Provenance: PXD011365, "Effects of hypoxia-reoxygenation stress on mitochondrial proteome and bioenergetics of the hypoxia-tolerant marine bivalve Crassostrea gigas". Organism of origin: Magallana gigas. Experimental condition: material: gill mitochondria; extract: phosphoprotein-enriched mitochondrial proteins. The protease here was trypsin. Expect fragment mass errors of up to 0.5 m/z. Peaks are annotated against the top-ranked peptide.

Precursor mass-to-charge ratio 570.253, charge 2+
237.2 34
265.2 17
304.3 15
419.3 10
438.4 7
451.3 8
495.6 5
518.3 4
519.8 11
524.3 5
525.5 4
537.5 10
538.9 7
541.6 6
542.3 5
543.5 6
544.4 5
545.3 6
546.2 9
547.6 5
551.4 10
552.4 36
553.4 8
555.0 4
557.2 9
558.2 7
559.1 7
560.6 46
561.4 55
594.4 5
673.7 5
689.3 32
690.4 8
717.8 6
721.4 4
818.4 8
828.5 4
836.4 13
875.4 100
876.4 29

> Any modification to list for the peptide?
Yes, as follows: oxidation on M3.

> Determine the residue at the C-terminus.
Arginine (R)

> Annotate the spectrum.
304.3 is y2 +ER, 689.3 is y5 +QEK, 451.3 is b4, 836.4 is b7 +QEK

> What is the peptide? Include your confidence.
{"SSM[+15.9949]EQEKER": 0.99}

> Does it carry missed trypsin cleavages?
Missed after K7; count 1.

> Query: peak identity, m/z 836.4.
m/z 836.4 is b7: the first 7 residues (SSMEQEK), charge 1+.